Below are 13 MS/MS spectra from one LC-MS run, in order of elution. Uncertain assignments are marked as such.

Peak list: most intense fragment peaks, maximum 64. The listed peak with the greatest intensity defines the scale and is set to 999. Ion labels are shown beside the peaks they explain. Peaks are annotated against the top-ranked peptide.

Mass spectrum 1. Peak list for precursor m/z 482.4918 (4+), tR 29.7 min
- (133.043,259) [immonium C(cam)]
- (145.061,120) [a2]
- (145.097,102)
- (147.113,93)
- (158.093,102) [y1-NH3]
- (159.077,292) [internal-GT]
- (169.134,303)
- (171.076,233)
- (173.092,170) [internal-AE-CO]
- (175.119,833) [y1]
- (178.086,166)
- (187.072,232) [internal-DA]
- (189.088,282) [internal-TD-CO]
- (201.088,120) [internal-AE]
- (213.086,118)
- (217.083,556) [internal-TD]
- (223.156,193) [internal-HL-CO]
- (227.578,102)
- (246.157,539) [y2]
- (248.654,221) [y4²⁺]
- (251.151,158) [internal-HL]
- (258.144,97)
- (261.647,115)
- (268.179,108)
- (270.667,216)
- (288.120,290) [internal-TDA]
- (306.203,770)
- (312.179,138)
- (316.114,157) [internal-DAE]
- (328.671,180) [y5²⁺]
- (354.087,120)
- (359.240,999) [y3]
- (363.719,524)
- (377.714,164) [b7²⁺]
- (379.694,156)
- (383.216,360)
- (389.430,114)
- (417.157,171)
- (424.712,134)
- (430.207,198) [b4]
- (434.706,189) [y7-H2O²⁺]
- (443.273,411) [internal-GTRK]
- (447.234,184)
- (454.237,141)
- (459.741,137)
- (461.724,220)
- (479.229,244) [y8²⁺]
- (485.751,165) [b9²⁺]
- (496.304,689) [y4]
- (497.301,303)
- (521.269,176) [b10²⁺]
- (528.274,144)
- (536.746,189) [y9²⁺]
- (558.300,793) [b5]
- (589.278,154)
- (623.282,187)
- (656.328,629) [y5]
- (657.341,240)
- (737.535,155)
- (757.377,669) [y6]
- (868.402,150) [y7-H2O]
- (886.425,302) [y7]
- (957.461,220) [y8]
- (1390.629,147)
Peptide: DGTRKPVTDAETC[Carbamidomethyl]HLAR, 75%

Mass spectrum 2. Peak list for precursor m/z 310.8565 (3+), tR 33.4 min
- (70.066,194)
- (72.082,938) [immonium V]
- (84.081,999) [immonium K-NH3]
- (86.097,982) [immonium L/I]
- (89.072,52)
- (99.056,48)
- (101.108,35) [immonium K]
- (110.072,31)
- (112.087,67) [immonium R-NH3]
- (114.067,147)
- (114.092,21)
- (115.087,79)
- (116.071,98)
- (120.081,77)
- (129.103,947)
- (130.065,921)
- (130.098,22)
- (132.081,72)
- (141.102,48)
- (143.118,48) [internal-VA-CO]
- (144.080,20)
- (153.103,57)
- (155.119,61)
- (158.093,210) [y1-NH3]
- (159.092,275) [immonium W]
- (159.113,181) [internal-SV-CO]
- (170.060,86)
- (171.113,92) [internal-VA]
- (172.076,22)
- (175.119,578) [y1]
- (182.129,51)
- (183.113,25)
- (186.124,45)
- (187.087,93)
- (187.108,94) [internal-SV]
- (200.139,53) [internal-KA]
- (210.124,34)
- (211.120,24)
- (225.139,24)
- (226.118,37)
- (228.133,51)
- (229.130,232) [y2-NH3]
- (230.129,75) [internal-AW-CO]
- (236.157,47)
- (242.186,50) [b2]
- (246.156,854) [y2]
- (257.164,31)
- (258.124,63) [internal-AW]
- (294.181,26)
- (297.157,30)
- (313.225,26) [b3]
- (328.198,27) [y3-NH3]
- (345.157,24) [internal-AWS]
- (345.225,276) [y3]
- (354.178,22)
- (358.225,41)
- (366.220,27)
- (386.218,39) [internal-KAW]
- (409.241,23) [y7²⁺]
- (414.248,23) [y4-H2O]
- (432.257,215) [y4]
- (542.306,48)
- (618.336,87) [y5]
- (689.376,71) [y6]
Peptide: LKAWSVAR, 99%

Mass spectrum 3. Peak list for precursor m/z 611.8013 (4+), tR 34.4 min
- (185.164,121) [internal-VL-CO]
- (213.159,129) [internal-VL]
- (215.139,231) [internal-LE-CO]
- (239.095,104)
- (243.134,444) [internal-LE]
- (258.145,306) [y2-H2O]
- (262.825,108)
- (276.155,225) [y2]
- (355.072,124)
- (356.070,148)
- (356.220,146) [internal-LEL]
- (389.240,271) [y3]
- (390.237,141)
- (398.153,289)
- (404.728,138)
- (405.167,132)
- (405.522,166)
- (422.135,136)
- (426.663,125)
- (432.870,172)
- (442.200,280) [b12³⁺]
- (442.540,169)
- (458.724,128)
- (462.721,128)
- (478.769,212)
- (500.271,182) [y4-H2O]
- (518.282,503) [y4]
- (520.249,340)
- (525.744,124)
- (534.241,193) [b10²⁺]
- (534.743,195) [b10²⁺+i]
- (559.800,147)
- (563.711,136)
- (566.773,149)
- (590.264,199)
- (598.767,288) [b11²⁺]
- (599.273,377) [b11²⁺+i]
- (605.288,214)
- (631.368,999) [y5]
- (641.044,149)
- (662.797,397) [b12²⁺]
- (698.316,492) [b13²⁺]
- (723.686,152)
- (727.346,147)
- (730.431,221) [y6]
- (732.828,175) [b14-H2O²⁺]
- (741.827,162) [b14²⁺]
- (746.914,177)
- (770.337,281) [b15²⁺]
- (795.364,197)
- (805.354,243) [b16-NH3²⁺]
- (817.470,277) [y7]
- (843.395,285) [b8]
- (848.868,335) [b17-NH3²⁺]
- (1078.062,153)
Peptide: DKRAEAGDSHEQASGSSVLELEK isolated at M+1, 99%

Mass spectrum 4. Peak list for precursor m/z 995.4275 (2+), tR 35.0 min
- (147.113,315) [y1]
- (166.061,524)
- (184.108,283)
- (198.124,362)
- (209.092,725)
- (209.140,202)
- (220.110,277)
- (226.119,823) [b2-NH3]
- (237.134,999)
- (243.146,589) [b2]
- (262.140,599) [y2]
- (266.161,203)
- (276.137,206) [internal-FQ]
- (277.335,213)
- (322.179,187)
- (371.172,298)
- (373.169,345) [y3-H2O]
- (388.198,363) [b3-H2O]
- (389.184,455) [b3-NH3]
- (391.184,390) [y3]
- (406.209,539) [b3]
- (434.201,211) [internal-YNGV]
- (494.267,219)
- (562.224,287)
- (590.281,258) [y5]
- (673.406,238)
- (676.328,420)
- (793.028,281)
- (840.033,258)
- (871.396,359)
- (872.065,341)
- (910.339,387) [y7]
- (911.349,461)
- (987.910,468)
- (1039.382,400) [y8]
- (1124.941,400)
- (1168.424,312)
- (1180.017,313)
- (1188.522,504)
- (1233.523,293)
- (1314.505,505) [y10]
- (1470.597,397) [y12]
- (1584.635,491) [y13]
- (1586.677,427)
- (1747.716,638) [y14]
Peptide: NKYNGVFQEC[Carbamidomethyl]C[Carbamidomethyl]QAEDK, 99%

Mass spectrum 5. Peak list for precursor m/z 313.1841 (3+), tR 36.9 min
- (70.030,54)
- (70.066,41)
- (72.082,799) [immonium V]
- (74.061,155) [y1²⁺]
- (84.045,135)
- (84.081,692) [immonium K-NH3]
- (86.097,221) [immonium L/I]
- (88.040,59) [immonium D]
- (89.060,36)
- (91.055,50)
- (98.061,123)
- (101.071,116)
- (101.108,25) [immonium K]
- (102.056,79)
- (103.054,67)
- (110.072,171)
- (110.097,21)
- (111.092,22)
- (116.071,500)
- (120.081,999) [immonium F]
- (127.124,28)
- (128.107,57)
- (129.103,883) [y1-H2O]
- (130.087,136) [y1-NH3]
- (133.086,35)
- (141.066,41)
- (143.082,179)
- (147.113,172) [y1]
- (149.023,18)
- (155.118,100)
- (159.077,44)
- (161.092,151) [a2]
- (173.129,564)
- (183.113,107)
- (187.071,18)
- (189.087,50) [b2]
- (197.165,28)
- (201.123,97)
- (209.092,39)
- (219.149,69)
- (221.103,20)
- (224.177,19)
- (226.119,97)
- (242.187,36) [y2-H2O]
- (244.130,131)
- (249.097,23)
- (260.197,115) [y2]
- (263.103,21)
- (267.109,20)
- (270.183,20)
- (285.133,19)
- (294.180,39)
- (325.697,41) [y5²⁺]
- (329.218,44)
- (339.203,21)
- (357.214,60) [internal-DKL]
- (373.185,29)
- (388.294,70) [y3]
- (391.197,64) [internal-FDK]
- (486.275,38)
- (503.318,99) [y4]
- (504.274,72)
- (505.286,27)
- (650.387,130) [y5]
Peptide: STVFDKLK, 95%

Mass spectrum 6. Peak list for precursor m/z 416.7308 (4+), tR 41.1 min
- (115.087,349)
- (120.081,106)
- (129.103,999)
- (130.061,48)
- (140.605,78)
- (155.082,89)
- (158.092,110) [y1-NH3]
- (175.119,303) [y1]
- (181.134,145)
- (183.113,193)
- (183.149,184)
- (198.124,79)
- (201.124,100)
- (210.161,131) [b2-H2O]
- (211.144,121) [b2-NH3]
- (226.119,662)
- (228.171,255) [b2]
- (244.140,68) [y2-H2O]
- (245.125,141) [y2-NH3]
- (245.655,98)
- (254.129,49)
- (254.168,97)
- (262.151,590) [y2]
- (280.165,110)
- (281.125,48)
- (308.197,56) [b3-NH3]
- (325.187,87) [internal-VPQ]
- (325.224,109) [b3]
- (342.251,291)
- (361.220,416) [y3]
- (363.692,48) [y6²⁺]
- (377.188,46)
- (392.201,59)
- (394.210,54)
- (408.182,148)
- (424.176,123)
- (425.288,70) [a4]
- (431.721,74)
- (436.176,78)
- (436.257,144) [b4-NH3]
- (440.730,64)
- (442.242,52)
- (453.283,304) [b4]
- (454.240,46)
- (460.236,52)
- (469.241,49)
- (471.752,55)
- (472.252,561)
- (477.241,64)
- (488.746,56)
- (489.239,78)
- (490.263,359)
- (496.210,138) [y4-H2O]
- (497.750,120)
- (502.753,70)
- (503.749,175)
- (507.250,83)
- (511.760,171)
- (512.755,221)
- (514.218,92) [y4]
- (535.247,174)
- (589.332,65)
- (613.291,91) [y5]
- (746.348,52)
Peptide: KVPQVSTPTLVEVSR with an aluminium ion in place of three protons (+23.958 Da); the site is not settled, 90%

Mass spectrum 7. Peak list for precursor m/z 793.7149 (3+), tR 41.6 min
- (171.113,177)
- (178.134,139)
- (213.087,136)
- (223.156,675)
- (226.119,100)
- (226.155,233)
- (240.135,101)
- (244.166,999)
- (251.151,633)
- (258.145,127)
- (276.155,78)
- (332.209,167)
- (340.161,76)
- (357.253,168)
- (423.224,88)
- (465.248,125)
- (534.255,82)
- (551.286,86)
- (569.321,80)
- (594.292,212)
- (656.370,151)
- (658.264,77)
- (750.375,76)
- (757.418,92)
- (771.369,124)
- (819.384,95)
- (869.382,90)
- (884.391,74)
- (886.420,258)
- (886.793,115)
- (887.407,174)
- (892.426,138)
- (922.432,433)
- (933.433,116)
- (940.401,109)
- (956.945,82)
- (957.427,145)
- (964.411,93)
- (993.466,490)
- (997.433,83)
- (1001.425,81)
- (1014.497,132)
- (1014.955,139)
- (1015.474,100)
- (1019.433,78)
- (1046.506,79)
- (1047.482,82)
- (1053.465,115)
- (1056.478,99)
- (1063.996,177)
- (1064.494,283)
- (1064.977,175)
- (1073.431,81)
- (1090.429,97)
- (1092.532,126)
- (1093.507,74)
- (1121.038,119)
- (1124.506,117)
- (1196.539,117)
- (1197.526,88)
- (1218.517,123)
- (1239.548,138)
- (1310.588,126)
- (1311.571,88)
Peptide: unassigned

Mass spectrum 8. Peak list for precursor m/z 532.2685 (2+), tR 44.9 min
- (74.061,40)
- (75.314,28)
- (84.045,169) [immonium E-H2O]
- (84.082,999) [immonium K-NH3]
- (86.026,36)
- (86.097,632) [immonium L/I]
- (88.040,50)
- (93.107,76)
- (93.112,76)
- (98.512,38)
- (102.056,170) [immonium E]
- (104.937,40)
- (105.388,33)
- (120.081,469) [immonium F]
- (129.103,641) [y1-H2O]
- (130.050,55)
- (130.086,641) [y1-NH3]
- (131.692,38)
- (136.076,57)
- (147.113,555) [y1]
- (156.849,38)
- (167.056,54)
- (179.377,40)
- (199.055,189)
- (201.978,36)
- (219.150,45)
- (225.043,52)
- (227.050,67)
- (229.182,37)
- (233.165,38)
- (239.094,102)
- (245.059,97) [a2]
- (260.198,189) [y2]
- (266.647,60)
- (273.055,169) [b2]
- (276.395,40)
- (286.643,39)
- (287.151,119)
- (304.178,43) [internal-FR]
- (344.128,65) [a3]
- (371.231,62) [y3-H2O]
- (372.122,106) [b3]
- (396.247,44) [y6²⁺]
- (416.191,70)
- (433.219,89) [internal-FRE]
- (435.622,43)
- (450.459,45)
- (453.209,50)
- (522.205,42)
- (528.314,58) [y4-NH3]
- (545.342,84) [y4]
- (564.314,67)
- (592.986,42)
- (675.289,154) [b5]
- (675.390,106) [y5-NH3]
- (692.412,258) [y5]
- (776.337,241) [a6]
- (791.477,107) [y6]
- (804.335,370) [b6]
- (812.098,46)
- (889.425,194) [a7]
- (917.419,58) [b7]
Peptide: C[Pyro-carbamidomethyl]EVFRELK, 75%

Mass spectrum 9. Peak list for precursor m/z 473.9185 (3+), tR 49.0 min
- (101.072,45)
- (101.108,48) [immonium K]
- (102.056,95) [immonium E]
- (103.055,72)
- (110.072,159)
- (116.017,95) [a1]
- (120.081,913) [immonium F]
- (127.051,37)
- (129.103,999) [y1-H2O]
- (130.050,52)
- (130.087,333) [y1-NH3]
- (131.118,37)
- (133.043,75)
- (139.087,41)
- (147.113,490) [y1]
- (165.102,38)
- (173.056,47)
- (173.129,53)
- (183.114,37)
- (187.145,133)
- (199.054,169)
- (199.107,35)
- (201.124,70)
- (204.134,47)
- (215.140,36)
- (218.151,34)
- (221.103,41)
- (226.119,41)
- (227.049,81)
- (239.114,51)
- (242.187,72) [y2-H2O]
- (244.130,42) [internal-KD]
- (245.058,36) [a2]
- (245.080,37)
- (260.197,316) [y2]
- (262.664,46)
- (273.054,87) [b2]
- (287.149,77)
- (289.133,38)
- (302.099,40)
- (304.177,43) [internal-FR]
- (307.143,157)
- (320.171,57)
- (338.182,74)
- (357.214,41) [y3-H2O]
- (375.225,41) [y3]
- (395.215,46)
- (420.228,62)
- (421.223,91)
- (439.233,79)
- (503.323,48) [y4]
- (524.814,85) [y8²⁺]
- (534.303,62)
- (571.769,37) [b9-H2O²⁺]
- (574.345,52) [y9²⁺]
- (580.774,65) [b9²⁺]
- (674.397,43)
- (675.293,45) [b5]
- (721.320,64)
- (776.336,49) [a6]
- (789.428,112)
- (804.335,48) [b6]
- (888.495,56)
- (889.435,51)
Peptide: C[Pyro-carbamidomethyl]EVFRELKDLK, 75%

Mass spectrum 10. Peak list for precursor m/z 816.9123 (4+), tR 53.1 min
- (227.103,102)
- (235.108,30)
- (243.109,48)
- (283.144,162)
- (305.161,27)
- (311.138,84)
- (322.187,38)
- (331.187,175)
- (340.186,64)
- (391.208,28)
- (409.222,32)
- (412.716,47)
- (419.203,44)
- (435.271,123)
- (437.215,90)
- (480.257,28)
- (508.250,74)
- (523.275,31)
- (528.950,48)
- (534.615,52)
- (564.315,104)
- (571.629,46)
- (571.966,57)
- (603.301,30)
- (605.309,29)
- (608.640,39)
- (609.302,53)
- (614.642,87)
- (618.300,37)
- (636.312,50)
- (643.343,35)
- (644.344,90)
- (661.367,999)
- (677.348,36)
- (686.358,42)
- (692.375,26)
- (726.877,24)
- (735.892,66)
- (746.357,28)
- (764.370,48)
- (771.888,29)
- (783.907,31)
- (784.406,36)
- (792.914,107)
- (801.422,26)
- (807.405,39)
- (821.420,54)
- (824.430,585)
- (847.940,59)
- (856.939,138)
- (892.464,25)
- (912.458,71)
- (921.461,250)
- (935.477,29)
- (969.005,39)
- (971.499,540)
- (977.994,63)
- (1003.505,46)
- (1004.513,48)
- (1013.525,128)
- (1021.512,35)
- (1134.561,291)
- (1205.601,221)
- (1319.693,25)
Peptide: no peptide assigned

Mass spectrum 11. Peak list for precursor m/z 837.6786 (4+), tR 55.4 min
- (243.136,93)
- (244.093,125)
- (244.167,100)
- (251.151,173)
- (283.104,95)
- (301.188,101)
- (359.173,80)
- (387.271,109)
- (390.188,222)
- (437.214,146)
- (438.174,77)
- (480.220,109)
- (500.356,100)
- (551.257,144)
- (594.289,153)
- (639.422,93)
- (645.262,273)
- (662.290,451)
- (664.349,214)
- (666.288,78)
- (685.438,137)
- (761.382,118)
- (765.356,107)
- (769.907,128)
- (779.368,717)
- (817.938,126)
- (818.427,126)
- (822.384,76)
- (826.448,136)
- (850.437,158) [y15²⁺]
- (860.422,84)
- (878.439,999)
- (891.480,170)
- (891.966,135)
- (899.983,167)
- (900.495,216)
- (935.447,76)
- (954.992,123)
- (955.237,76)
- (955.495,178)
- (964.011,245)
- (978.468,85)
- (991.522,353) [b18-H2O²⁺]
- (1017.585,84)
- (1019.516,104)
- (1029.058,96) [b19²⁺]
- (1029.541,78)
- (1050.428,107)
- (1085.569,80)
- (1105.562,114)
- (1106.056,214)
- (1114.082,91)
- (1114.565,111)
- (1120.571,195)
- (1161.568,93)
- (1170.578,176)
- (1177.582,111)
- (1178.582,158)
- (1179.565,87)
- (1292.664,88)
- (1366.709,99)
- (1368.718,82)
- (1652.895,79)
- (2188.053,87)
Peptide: MLPPWLGLGPWGQVDRVPGPEGLGC[Carbamidomethyl]VC[Carbamidomethyl]SRR isolated at M+1, 25%

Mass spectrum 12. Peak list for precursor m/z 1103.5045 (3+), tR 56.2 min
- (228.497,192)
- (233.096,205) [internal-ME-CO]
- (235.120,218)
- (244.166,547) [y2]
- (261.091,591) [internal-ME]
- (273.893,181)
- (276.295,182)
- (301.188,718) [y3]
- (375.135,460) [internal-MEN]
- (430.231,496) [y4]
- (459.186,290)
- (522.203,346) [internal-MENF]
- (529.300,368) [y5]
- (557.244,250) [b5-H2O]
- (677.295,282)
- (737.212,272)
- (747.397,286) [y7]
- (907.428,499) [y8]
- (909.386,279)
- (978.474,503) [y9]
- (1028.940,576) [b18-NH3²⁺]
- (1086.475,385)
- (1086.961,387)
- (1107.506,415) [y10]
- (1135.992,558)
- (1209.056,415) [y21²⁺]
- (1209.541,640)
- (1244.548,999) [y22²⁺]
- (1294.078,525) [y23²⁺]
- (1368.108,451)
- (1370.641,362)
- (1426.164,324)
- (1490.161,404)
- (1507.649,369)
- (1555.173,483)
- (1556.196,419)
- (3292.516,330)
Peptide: TVMENFVAFVDKC[Carbamidomethyl]C[Carbamidomethyl]AADDKEAC[Carbamidomethyl]FAVEGPK, 85%

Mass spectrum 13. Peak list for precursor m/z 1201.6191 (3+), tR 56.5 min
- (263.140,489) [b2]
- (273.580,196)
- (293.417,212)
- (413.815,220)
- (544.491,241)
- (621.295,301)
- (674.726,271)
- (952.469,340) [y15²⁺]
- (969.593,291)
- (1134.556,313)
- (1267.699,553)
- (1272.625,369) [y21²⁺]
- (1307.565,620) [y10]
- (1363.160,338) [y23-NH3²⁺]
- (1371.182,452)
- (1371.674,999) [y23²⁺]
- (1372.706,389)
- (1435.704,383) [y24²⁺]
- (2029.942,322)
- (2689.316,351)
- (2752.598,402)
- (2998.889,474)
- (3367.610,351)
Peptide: VYVEELKPTPEGDLEILLQ[Deamidated]KWENDEC[Carbamidomethyl]AQKK, 45%; alternatively VYVEELKPTPEGDLEILLQKWENDEC[Carbamidomethyl]AQKK isolated at M+1, 5%

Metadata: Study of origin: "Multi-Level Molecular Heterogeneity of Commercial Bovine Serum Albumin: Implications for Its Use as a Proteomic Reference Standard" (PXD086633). Derived from Bos taurus. Recorded for this sample: material: commercial serum albumin preparation; commercial source: Amersham/GE Healthcare; extract: reduced, carbamidomethylated, trypsin digest. Digestion: trypsin. Spectra from Q Exactive, fragmentation method HCD.